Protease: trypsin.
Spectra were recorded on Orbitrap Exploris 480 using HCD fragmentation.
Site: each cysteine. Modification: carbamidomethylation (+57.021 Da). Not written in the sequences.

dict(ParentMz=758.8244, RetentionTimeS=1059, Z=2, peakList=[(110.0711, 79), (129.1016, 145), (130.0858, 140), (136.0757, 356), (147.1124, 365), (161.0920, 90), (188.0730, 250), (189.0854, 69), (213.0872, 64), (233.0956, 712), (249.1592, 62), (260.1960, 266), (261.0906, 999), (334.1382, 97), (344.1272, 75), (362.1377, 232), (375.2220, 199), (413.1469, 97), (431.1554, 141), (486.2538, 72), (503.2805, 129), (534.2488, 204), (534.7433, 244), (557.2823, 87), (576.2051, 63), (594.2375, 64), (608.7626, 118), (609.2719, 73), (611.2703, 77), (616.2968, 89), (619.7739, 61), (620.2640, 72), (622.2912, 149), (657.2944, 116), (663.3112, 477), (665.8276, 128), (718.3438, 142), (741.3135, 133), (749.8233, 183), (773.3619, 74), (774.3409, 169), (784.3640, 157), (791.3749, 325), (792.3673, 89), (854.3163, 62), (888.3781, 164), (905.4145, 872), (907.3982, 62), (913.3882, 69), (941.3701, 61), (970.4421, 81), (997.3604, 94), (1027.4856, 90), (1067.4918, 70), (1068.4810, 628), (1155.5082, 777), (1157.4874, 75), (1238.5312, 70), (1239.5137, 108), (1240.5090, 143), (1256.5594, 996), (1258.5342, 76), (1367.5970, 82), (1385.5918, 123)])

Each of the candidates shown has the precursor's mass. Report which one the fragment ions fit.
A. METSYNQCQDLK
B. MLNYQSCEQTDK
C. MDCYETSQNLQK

Candidate A: METSYNQCQDLK.

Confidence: high, 99%
Fragment ions:
y1-H2O	129.1016
y1-NH3	130.0858
Imm-Y	136.0757
y1	147.1124
int(TS-CO)	161.0920
int(TS)	189.0854
a2	233.0956
y2	260.1960
b2	261.0906
a3	334.1382
b3-H2O	344.1272
b3	362.1377
y3	375.2220
b4-H2O	431.1554
y4-NH3	486.2538
y4	503.2805
y8²⁺	534.7433
y10-H2O²⁺	619.7739
y10-NH3²⁺	620.2640
y5	663.3112
precursor-H2O²⁺	749.8233
y6-H2O	773.3619
y6-NH3	774.3409
y6	791.3749
y7-NH3	888.3781
y7	905.4145
y8	1068.4810
y9	1155.5082
y10-H2O	1238.5312
y10-NH3	1239.5137
y10-NH3 13C	1240.5090
y10	1256.5594
y11-H2O	1367.5970
y11	1385.5918